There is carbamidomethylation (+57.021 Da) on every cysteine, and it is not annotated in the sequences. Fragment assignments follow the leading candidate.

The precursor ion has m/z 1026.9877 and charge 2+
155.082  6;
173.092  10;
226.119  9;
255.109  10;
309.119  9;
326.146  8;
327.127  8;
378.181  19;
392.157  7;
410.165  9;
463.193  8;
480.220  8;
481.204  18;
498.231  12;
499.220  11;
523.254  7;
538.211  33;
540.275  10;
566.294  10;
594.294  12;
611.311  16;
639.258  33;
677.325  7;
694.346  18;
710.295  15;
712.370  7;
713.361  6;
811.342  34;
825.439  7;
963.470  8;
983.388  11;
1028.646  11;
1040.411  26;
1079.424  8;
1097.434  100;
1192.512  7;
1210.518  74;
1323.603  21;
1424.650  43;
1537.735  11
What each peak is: {"378.181": "y3", "538.211": "y4", "639.258": "y5", "710.295": "y6", "811.342": "y7", "983.388": "y9", "1040.411": "y10", "1097.434": "y11", "1210.518": "y12", "1323.603": "y13", "1424.650": "y14", "1537.735": "y15", "173.092": "b2", "1079.424": "y11-H2O", "1192.512": "y12-H2O", "155.082": "b2-H2O", "226.119": "b3-H2O", "498.231": "b6-H2O", "611.311": "b7-H2O", "825.439": "b9-H2O"}
Peptide: ATANGTITIIGGGDTATCCAK
Confidence: confident
Could also be: n/a
Modifications: only the fixed ones; Mass error: -0.4 ppm; Share of listed intensity explained: 72%; Backbone bonds with an ion: 13 of 20; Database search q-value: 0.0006; Source protein: Phosphoglycerate kinase (LOC118262502, A0A0K2CTV7); Position in protein: 360-380; Order not fixed by the main ion series: A1-T2, A3-T6, G13-D14, C19-K21

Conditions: Species listed for the study: Spodoptera frugiperda and Trichoplusia ni. Experimental condition: strain: Sf21; material: cells; extract: tryptic peptides, high pH reversed-phase prefractionated; method: MaxQuant Andromeda peak list, HCD FTMS. Enzymatic digestion was performed using trypsin. Fragment peaks have been charge-reduced to 1+ wherever their charge could be determined.